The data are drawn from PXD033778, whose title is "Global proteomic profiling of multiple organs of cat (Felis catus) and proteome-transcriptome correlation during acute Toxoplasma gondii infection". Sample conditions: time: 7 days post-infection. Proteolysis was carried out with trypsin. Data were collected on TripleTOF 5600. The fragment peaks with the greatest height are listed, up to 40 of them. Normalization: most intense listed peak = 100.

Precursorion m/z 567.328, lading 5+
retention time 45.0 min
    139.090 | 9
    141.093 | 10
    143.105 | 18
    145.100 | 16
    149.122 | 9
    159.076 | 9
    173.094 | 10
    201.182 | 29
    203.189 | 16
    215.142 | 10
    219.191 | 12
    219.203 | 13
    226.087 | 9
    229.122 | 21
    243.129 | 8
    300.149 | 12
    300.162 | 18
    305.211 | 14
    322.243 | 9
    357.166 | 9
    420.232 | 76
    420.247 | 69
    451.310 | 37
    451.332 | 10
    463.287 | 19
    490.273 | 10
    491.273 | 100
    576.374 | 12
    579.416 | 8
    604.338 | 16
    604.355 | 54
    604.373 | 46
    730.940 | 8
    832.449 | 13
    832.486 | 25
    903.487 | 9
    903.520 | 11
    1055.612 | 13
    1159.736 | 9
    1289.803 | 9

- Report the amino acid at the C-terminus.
  The residue is lysine (K).

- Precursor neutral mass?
  2831.604 Da, calculated as (m/z − 1.00728) × 5.

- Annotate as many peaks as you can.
  b2: 491.273
b1: 420.247
b3: 604.355
y1: 451.310
b5: 832.486
LD internal: 229.122
a2: 463.287
a3: 576.374
b6: 903.520
LT internal: 215.142
TA internal: 173.094
y4: 1159.736
y7^2: 730.940

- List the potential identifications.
  * [iTRAQ8plex]-DAILDALENLTAEEFK[iTRAQ8plex]K[iTRAQ8plex], probability 0.99

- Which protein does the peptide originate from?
  PYD and CARD domain containing (PYCARD, A0ABI7YZT8), residues 6 to 22.

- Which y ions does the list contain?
  y1, y4 and y7.

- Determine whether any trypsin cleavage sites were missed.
  Missed cleavages: 1; C-terminal to K16.

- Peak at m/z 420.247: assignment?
  The ion b1 gives the peak at m/z 420.247; it corresponds to the first residue (D), charge 1+.